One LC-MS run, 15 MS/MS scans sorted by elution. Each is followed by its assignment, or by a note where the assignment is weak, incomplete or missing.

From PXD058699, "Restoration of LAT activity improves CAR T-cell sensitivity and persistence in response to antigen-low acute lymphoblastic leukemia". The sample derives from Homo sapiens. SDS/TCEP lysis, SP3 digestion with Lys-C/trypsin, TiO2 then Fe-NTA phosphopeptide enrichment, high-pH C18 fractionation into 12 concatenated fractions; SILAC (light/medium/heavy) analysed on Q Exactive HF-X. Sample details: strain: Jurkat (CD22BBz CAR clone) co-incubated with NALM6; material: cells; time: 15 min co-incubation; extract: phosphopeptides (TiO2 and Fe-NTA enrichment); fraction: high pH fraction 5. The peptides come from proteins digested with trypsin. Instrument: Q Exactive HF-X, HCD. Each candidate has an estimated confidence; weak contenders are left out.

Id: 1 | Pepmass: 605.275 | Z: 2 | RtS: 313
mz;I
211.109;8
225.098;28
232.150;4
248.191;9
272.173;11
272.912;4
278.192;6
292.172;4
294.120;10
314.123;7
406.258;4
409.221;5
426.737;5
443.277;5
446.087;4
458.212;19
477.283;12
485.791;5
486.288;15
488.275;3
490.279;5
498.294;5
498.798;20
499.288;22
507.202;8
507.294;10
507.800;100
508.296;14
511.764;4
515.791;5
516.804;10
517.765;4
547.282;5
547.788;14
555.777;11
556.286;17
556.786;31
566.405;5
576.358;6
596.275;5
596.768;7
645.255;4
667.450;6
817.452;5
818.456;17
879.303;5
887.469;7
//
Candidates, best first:
1. SHS(ph)PSIDGTPK(+4), probability 60%
Peaks accounted for: 225.098 is b2+ | 248.191 is y2+ | 294.120 is b3-H3PO4+ | 406.258 is y4+ | 556.286 is parent-H3PO4++ | 596.275 is parent-H2O++ | 596.768 is parent-NH3++ | 818.456 is y8+ | 887.469 is y9-H3PO4+

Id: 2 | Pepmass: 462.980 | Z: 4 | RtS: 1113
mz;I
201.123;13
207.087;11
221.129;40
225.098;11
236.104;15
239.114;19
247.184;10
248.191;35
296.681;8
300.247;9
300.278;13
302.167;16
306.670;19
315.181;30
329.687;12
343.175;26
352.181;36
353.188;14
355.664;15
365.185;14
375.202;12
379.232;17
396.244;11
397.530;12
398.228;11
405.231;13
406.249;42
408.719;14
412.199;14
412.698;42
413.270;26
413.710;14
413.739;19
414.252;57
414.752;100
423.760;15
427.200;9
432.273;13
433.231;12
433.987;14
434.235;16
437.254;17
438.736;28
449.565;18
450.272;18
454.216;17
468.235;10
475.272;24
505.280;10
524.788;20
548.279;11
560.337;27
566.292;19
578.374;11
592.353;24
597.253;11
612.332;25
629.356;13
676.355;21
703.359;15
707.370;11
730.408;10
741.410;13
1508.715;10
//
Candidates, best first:
1. HTVVEHLVSHHS(ph)PQR(+6), probability 99%
Elemental formula: C70[13C]6H120N27O25P
Theoretical neutral mass: 1847.8888 Da
Peaks accounted for: 239.114 is b2+ | 306.670 is y5-H3PO4++ | 343.175 is b6-H2O++ | 352.181 is b6++ | 355.664 is y5++ | 375.202 is y6-H3PO4++ | 406.249 is y3+ | 408.719 is b7++ | 437.254 is b4+ | 475.272 is y4-H3PO4+ | 524.788 is y9-H3PO4++ | 548.279 is b5-H2O+ | 566.292 is b5+ | 612.332 is y5-H3PO4+ | 703.359 is b6+ | 707.370 is y12-H3PO4++

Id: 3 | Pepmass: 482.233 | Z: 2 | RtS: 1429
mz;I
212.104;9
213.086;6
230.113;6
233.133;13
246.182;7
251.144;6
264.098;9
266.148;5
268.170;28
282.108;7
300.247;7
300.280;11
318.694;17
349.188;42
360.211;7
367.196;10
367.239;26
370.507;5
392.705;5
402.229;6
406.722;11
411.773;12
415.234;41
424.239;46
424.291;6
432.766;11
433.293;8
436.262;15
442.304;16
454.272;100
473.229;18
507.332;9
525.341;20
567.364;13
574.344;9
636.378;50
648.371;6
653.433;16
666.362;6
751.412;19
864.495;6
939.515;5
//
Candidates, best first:
1. QTS(ph)LSVSR(+6), probability 99%
Elemental formula: C29[13C]6H65N12O17P
Theoretical neutral mass: 962.4530 Da
Peaks accounted for: 212.104 is b2-H2O+ | 213.086 is b2-NH3+ | 230.113 is b2+ | 251.144 is y2-NH3+ | 268.170 is y2+ | 318.694 is y6-H3PO4++ | 367.239 is y3+ | 436.262 is y4-H2O+ | 454.272 is y4+ | 473.229 is parent-H2O++ | 567.364 is y5+ | 636.378 is y6-H3PO4+

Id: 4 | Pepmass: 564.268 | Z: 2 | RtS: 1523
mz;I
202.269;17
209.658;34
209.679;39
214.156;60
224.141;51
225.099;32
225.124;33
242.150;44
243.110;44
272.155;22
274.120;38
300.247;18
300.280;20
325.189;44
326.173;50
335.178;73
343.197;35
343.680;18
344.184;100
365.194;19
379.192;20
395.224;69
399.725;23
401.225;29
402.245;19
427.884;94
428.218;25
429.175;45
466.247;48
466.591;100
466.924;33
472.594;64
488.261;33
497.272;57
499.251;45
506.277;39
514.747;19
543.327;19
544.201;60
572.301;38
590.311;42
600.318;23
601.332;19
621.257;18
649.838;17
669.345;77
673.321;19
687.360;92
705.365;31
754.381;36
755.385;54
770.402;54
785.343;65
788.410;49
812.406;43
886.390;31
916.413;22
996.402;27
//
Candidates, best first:
1. QLTPPEGSS(ph)K(+4), probability 40%
2. QLTPPEGS(ph)SK(+4), probability 30%
Peaks accounted for (first sequence): 214.156 is a2+ | 224.141 is b2-H2O+ | 225.124 is b2-NH3+ | 242.150 is b2+ | 325.189 is b3-H2O+ | 326.173 is b3-NH3+ | 343.197 is b3+ | 344.184 is y7-H3PO4++ | 590.311 is y6-H3PO4+ | 687.360 is y7-H3PO4+ | 705.365 is b7-H2O+ | 785.343 is y7+ | 788.410 is y8-H3PO4+ | 886.390 is y8+

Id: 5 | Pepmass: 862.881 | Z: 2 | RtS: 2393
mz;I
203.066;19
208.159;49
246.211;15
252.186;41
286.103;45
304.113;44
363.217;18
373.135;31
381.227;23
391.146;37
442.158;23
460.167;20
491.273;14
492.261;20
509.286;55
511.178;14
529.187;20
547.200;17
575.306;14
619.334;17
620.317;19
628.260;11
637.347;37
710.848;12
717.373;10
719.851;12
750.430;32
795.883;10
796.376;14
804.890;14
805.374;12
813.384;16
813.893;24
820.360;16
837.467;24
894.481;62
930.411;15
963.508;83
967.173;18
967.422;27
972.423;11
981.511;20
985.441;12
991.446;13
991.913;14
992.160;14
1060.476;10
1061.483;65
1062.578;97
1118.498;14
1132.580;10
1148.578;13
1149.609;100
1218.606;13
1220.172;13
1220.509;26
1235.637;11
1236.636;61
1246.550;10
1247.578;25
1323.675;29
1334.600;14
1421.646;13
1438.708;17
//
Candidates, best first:
1. STDSSSVS(ph)GSLQQETK(+4), probability 98%
Elemental formula: C64H106[2H]4N19O34P
Theoretical neutral mass: 1723.7451 Da
Peaks accounted for: 203.066 is internal-DS | 252.186 is y2+ | 286.103 is b3-H2O+ | 304.113 is b3+ | 363.217 is y3-H2O+ | 373.135 is b4-H2O+ | 381.227 is y3+ | 391.146 is b4+ | 460.167 is b5-H2O+ | 491.273 is y4-H2O+ | 492.261 is y4-NH3+ | 509.286 is y4+ | 547.200 is b6-H2O+ | 575.306 is y11-H3PO4++ | 619.334 is y5-H2O+ | 620.317 is y5-NH3+ | 637.347 is y5+ | 719.851 is y14-H3PO4++ | 750.430 is y6+ | 813.893 is parent-H3PO4++ | 837.467 is y7+ | 894.481 is y8+ | 963.508 is y9-H3PO4+ | 1061.483 is y9+ | 1062.578 is y10-H3PO4+ | 1118.498 is b12-H3PO4+ | 1149.609 is y11-H3PO4+ | 1236.636 is y12-H3PO4+ | 1246.550 is b13-H3PO4+ | 1247.578 is y11+ | 1323.675 is y13-H3PO4+ | 1334.600 is y12+ | 1421.646 is y13+ | 1438.708 is y14-H3PO4+

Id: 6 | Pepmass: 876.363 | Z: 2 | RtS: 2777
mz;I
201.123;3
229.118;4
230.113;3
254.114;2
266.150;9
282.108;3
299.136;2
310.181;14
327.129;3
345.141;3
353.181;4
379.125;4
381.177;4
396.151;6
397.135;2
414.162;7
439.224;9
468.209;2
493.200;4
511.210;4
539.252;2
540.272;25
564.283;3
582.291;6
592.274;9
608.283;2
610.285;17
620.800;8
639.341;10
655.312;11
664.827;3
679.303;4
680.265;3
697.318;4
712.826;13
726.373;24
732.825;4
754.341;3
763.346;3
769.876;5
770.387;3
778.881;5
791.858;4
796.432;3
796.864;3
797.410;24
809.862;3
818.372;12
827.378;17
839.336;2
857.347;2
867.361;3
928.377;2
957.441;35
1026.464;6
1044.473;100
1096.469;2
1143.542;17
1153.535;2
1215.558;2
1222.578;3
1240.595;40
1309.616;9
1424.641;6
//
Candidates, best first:
1. AGTDS(ph)PVSC(cam)ASVTEER(+6), probability 99%
Elemental formula: C59[13C]6H109N20O32PS
Theoretical neutral mass: 1750.7176 Da
Peaks accounted for: 201.123 is internal-VT | 230.113 is b3+ | 310.181 is y2+ | 327.129 is b4-H2O+ | 345.141 is b4+ | 414.162 is b5-H3PO4+ | 439.224 is y3+ | 511.210 is b6-H3PO4+ | 540.272 is y4+ | 610.285 is b7-H3PO4+ | 620.800 is y11++ | 639.341 is y5+ | 655.312 is y12-H3PO4++ | 697.318 is b8-H3PO4+ | 712.826 is y13-H3PO4++ | 726.373 is y6+ | 763.346 is y14-H3PO4++ | 791.858 is y15-H3PO4++ | 797.410 is y7+ | 827.378 is parent-H3PO4++ | 857.347 is b9-H3PO4+ | 867.361 is parent-H2O++ | 928.377 is b10-H3PO4+ | 957.441 is y8+ | 1026.464 is y9-H2O+ | 1044.473 is y9+ | 1143.542 is y10+ | 1222.578 is y11-H2O+ | 1240.595 is y11+ | 1309.616 is y12-H3PO4+ | 1424.641 is y13-H3PO4+

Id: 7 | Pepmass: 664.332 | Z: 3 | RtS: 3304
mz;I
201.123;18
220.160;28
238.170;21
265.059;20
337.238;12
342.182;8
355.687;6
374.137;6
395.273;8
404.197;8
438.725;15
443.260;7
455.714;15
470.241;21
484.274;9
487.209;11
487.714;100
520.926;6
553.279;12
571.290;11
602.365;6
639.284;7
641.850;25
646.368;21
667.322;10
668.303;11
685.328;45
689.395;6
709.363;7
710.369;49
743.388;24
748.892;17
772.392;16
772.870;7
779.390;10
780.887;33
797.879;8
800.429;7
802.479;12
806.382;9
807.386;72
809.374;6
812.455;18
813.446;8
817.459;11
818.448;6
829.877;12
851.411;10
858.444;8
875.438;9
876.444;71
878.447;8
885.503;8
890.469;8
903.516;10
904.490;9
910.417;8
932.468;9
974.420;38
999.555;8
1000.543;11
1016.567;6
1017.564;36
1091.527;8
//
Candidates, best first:
1. LSK(+4)PPFQTNPS(ph)PEM(ox)VSK(+4), probability 99%
Elemental formula: C84H128[2H]8N21O30PS
Theoretical neutral mass: 1989.9722 Da
Peaks accounted for: 201.123 is b2+ | 220.160 is y2-H2O+ | 238.170 is y2+ | 265.059 is internal-PS(ph) | 337.238 is y3+ | 342.182 is internal-PPF | 355.687 is y6++ | 374.137 is internal-PEM(ox) | 438.725 is y8-H3PO4++ | 443.260 is b8-H2O++ | 455.714 is y8-CH4SO++ | 470.241 is internal-PPFQ | 484.274 is y4+ | 487.714 is y8++ | 571.290 is internal-PPFQT | 646.368 is y6-CH4SO+ | 685.328 is internal-PPFQTN | 710.369 is y6+ | 779.390 is y7-H3PO4+ | 780.887 is y14-H3PO4++ | 797.879 is y14-CH4SO++ | 802.479 is b7+ | 829.877 is y14++ | 876.444 is y8-H3PO4+ | 890.469 is y16-H3PO4++ | 903.516 is b8+ | 910.417 is y8-CH4SO+ | 974.420 is y8+ | 999.555 is b9-H2O+ | 1000.543 is b9-NH3+ | 1017.564 is b9+ | 1091.527 is y10-H3PO4+

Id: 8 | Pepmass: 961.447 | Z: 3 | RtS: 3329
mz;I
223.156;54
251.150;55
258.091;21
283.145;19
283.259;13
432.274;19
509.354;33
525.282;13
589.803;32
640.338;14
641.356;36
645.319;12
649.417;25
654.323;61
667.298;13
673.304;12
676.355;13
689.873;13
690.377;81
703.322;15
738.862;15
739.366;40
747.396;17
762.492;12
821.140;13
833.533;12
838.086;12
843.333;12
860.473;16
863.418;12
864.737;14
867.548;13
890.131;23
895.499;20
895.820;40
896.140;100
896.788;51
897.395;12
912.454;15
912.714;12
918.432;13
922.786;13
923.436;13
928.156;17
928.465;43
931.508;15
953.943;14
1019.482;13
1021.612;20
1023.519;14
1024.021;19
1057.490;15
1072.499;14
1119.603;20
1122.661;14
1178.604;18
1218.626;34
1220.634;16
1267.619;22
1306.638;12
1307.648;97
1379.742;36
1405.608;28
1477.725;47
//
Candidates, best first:
1. HIK(+4)EEPLS(ph)EEEPC(cam)TSTAIAS(ph)PEK(+4)K(+4), probability 99%
Elemental formula: C115H178[2H]12N30O49P2S
Theoretical neutral mass: 2881.3247 Da
Peaks accounted for: 223.156 is a2+ | 251.150 is b2+ | 258.091 is internal-PC(cam) | 283.259 is y2+ | 509.354 is y4+ | 525.282 is b9-H3PO4++ | 589.803 is b10-H3PO4++ | 641.356 is b5+ | 649.417 is y6-H3PO4+ | 654.323 is b11-H3PO4++ | 676.355 is y5+ | 690.377 is y13-H3PO4++ | 703.322 is b11++ | 739.366 is y13++ | 747.396 is y6+ | 762.492 is y7-H3PO4+ | 833.533 is y8-H3PO4+ | 860.473 is y7+ | 931.508 is y8+ | 1019.482 is b18-H3PO4++ | 1021.612 is y10-H3PO4+ | 1072.499 is y19-H3PO4++ | 1119.603 is y10+ | 1122.661 is y11-H3PO4+ | 1178.604 is b10-H3PO4+ | 1220.634 is y11+ | 1267.619 is y22-H3PO4++ | 1307.648 is b11-H3PO4+ | 1379.742 is y13-H3PO4+ | 1405.608 is b11+ | 1477.725 is y13+

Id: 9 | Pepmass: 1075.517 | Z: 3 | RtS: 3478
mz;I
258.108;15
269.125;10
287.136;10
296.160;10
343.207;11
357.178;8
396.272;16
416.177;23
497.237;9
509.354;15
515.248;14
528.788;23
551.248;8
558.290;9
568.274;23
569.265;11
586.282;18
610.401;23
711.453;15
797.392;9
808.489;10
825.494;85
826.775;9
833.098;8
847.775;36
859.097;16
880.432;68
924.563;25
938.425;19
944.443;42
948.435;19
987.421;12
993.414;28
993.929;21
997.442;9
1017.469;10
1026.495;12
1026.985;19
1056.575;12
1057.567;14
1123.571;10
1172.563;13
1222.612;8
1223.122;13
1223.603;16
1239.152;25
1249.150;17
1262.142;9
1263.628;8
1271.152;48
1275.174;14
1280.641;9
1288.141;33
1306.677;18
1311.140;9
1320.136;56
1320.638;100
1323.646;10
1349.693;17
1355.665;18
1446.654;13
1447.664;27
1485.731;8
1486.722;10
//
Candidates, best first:
1. GTQEVAPPTPLTPTSHTANTS(ph)PR(+6)PVSGM(ox)ER(+6), probability 60%
2. GTQEVAPPTPLTPTS(ph)HTANTSPR(+6)PVSGM(ox)ER(+6), probability 10%
3. GTQEVAPPTPLT(ph)PTSHTANTSPR(+6)PVSGM(ox)ER(+6), probability 5%
4. GTQEVAPPTPLTPT(ph)SHTANTSPR(+6)PVSGM(ox)ER(+6), probability 5%
Peaks accounted for (first sequence): 269.125 is b3-H2O+ | 287.136 is b3+ | 296.160 is internal-PPT | 357.178 is internal-QEV | 416.177 is b4+ | 497.237 is b5-H2O+ | 515.248 is b5+ | 528.788 is y9++ | 558.290 is a6+ | 568.274 is b6-H2O+ | 569.265 is b6-NH3+ | 586.282 is b6+ | 797.392 is y7+ | 1056.575 is y9+ | 1123.571 is y21-H3PO4++ | 1172.563 is y21++ | 1222.612 is y23-H3PO4++ | 1223.122 is y23-H3PO4++ isotope | 1271.152 is y24-H3PO4++ | 1288.141 is y24-CH4SO++ | 1306.677 is y25-H3PO4++ | 1311.140 is y24-H2O++ | 1320.136 is y24++ | 1320.638 is y24++ isotope | 1355.665 is y25++

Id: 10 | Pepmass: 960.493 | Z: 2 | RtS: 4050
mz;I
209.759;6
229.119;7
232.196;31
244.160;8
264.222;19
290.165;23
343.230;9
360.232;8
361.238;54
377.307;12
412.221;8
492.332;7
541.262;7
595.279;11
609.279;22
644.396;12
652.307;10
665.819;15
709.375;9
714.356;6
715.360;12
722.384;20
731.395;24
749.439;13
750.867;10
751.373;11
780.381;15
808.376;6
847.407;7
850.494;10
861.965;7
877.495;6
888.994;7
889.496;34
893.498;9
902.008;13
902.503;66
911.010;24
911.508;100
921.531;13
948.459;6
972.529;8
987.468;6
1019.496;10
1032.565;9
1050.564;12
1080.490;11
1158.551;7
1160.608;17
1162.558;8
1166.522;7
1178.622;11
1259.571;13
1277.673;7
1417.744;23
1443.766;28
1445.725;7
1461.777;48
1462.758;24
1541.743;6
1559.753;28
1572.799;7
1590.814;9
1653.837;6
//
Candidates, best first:
1. VK(+4)EPSVQEATSTS(ph)DILK(+4), probability 80%
2. VK(+4)EPSVQEATST(ph)SDILK(+4), probability 15%
Peaks accounted for (first sequence): 229.119 is internal-DI | 232.196 is b2+ | 264.222 is y2+ | 343.230 is b3-H2O+ | 361.238 is b3+ | 377.307 is y3+ | 412.221 is internal-PSVQ | 492.332 is y4+ | 541.262 is internal-PSVQE | 644.396 is b6+ | 731.395 is y14-H3PO4++ | 749.439 is y7-H3PO4+ | 780.381 is y14++ | 847.407 is y7+ | 861.965 is y16-H3PO4++ | 911.508 is parent-H3PO4++ | 948.459 is y8+ | 972.529 is b9+ | 1019.496 is y9+ | 1050.564 is y10-H3PO4+ | 1160.608 is b11+ | 1178.622 is y11-H3PO4+ | 1259.571 is y11-NH3+ | 1461.777 is y14-H3PO4+ | 1541.743 is y14-H2O+ | 1559.753 is y14+ | 1590.814 is y15-H3PO4+

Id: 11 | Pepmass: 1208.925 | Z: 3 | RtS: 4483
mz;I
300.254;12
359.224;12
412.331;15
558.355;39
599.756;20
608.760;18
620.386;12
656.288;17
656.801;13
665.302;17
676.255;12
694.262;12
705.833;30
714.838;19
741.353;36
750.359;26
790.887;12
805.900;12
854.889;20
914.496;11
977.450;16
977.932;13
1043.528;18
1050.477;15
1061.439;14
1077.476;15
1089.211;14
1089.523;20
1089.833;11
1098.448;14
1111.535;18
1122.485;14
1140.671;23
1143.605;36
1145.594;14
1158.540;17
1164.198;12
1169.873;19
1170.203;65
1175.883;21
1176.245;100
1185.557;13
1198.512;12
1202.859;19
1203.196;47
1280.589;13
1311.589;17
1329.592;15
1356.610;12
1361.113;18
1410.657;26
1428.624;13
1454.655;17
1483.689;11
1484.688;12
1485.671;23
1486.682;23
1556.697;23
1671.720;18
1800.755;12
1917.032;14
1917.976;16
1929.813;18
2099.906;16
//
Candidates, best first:
1. K(+4)EPEK(+4)PQVEILSSEGAGEPHS(ph)S(ph)PELAATPGGPVK(+4), probability 55%
Peaks accounted for: 359.224 is b3+ | 558.355 is y6+ | 620.386 is b5+ | 805.900 is y16-H3PO4++ | 854.889 is y16++ | 1089.523 is y31+++ | 1140.671 is y12+ | 1454.655 is y28++ | 1483.689 is b27++ | 1917.032 is b18+

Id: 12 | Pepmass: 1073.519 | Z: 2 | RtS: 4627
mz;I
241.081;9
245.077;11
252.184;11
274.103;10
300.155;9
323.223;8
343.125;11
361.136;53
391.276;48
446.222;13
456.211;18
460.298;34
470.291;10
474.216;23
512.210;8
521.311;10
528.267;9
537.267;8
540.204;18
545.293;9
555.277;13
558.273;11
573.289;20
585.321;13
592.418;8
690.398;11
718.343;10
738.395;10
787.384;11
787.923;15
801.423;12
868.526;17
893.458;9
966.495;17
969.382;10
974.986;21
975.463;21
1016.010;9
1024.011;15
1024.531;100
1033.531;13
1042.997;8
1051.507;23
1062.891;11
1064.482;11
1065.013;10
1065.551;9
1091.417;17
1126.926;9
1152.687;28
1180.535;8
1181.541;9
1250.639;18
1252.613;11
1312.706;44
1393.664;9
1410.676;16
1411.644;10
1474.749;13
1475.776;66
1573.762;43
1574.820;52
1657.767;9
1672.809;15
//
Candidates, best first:
1. SSGEIVYC(cam)GQVFEK(+4)S(ph)PLR(+6), probability 99%
Elemental formula: C84[13C]6H139[2H]4N24O32PS
Theoretical neutral mass: 2145.0211 Da
Peaks accounted for: 274.103 is internal-SGE | 300.155 is internal-GEI | 343.125 is b4-H2O+ | 361.136 is b4+ | 391.276 is y3+ | 446.222 is a5+ | 456.211 is b5-H2O+ | 460.298 is y4-H3PO4+ | 474.216 is b5+ | 545.293 is a6+ | 555.277 is b6-H2O+ | 558.273 is y4+ | 573.289 is b6+ | 592.418 is y5-H3PO4+ | 690.398 is y5+ | 718.343 is b7-H2O+ | 738.395 is y12-H3PO4++ | 787.384 is y12++ | 787.923 is y13-H3PO4++ | 801.423 is y6-H2O+ | 868.526 is y7-H3PO4+ | 893.458 is y14++ | 966.495 is y7+ | 1024.531 is parent-H3PO4++ | 1065.013 is parent-NH3++ | 1152.687 is y10-H3PO4+ | 1180.535 is b11+ | 1181.541 is b11+ isotope | 1250.639 is y10+ | 1312.706 is y11-H3PO4+ | 1393.664 is y11-NH3+ | 1410.676 is y11+ | 1475.776 is y12-H3PO4+ | 1573.762 is y12+ | 1574.820 is y13-H3PO4+ | 1657.767 is b15-H3PO4+ | 1672.809 is y13+

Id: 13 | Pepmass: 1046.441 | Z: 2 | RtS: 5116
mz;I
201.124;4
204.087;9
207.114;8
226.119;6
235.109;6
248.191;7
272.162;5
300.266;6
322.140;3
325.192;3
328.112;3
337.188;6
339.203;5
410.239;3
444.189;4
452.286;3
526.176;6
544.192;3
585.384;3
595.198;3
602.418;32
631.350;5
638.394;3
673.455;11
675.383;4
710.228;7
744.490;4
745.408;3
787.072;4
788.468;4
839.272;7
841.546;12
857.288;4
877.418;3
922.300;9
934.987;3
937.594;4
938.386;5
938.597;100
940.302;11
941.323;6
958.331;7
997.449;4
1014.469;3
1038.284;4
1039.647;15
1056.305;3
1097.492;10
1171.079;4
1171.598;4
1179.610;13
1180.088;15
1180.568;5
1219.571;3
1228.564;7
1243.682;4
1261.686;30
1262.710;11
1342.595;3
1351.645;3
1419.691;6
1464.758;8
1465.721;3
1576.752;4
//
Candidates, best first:
1. ESES(ph)ES(ph)DETPPAAPQLIK(+4), probability 50%
2. ES(ph)ESES(ph)DETPPAAPQLIK(+4), probability 35%
Peaks accounted for (first sequence): 328.112 is b3-H2O+ | 337.188 is internal-PPAA | 339.203 is internal-PQL | 410.239 is internal-APQL | 452.286 is internal-PQLI | 544.192 is b5-H3PO4+ | 602.418 is y5+ | 673.455 is y6+ | 744.490 is y7+ | 841.546 is y8+ | 938.597 is y9+ | 997.449 is parent-H3PO4++ | 1039.647 is y10+ | 1056.305 is b9-H3PO4+

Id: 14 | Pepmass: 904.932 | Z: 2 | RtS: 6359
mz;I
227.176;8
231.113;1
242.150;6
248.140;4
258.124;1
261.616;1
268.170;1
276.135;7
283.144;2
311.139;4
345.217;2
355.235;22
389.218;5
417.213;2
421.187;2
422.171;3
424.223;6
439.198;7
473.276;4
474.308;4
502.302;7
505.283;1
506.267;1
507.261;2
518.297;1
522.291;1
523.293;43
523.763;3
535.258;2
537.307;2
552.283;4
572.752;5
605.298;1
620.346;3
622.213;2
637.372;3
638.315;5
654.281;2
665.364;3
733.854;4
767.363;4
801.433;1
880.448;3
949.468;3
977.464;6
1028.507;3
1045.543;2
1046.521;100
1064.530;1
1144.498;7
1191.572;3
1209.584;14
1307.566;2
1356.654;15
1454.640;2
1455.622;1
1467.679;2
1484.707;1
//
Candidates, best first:
1. LLQFYPS(ph)LEDPASSR(+6), probability 99%
Elemental formula: C72[13C]6H120N19O28P
Theoretical neutral mass: 1807.8489 Da
Peaks accounted for: 227.176 is b2+ | 242.150 is internal-LQ | 248.140 is internal-QF-CO | 268.170 is y2+ | 276.135 is internal-QF | 283.144 is internal-FY-CO | 311.139 is internal-FY | 355.235 is b3+ | 389.218 is internal-LQF | 439.198 is internal-QFY | 474.308 is a4+ | 502.302 is b4+ | 505.283 is y5-H2O+ | 506.267 is y5-NH3+ | 523.293 is y5+ | 523.763 is y10-H3PO4++ | 552.283 is internal-LQFY | 572.752 is y10++ | 605.298 is y11-H3PO4++ | 622.213 is internal-PS(ph)LED | 637.372 is a5+ | 638.315 is y6+ | 654.281 is y11++ | 665.364 is b5+ | 767.363 is y7+ | 880.448 is y8+ | 949.468 is y9-H3PO4+ | 1046.521 is y10-H3PO4+ | 1144.498 is y10+ | 1209.584 is y11-H3PO4+ | 1307.566 is y11+ | 1356.654 is y12-H3PO4+ | 1454.640 is b12+ | 1484.707 is y13-H3PO4+

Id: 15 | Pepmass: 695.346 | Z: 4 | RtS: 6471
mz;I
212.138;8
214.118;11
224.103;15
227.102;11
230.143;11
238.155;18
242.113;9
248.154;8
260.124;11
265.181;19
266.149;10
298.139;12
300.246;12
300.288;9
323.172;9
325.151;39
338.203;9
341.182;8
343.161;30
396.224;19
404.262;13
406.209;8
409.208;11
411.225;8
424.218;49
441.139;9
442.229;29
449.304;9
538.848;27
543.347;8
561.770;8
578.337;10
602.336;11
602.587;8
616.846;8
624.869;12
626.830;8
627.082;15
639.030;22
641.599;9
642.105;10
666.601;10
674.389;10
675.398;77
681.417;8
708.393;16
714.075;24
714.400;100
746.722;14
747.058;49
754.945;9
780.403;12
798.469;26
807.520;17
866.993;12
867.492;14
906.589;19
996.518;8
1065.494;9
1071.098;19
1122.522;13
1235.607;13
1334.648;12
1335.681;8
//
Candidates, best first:
1. TGTT(ph)VPES(ph)IHSFIGDGLVK(+4)PEALNK(+4), probability 60%
2. T(ph)GTTVPES(ph)IHSFIGDGLVK(+4)PEALNK(+4), probability 15%
3. TGT(ph)TVPES(ph)IHSFIGDGLVK(+4)PEALNK(+4), probability 15%
Peaks accounted for (first sequence): 227.102 is internal-PE | 242.113 is b3-H2O+ | 248.154 is y2-NH3+ | 260.124 is b3+ | 265.181 is y2+ | 298.139 is internal-PEA | 338.203 is y6++ | 343.161 is b4-H3PO4+ | 404.262 is y7++ | 411.225 is internal-PEAL | 441.139 is b4+ | 442.229 is b5-H3PO4+ | 449.304 is y4+ | 538.848 is y10++ | 578.337 is y5+ | 624.869 is y12++ | 675.398 is y6+ | 681.417 is y13++ | 747.058 is y20+++ | 754.945 is y14++ | 798.469 is y15++ | 807.520 is y7+ | 866.993 is y16++ | 867.492 is y16++ isotope | 906.589 is y8+ | 1071.098 is y20-H3PO4++